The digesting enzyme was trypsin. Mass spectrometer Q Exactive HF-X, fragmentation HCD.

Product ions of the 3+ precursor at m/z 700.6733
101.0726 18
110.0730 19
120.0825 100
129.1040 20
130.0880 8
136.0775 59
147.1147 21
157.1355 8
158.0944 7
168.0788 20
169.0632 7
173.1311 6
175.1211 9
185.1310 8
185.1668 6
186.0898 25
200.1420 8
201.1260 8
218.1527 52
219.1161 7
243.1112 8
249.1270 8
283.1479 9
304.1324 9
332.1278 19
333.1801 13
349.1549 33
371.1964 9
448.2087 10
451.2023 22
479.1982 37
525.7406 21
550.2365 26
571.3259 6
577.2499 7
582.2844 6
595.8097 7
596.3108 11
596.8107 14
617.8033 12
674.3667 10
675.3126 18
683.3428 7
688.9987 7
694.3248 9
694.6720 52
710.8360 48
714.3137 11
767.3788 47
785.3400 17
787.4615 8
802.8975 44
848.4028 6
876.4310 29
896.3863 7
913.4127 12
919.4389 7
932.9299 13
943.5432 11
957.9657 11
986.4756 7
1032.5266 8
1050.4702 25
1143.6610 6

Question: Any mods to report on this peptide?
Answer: Yep: deamidation on N8.

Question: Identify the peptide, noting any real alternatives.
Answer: QGYFALAN(+0.98)AIHQAHEDDAK
Probability correct: 99%

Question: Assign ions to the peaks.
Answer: 101.0726 is a_1, 110.0730 is Imm-H, 120.0825 is Imm-F, 129.1040 is y_1-H2O, 130.0880 is y_1-NH3, 136.0775 is Imm-Y, 147.1147 is y_1, 157.1355 is int(AL-CO), 158.0944 is a_2, 168.0788 is b_2-H2O, 169.0632 is b_2-NH3, 185.1310 is int(AL), 186.0898 is b_2, 200.1420 is y_2-H2O, 201.1260 is y_2-NH3, 218.1527 is y_2, 219.1161 is int(FA), 332.1278 is b_3-NH3, 333.1801 is y_3, 349.1549 is b_3, 371.1964 is int(ALAN(+0.98)), 448.2087 is y_4, 479.1982 is b_4-NH3, 525.7406 is y_9++, 550.2365 is b_5-NH3, 577.2499 is y_5, 582.2844 is y_10++, 617.8033 is y_11++, 675.3126 is y_12++, 694.6720 is p-H2O+++, 710.8360 is y_13++, 714.3137 is y_6, 767.3788 is y_14++, 802.8975 is y_15++, 848.4028 is b_8-H2O, 876.4310 is y_16++, 896.3863 is y_8-NH3, 913.4127 is y_8, 919.4389 is b_9-H2O, 932.9299 is b_17-H2O++, 957.9657 is y_17++, 986.4756 is y_18++, 1032.5266 is b_10-H2O, 1050.4702 is y_9

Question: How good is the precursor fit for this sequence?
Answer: The m/z should be 700.6642 in theory, so the error is +13.0 ppm.

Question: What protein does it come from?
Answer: Universal stress protein (KII88_02710, A0AB35FY81, Leuconostoc gelidum), residues 25 to 43 (not unique: other genes encoding it, 1).

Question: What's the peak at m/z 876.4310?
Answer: At m/z 876.4310 the ion is y_16++, which denotes the last 16 residues (FALANAIHQAHEDDAK), charge 2+.

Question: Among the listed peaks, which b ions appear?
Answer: b2 and b3.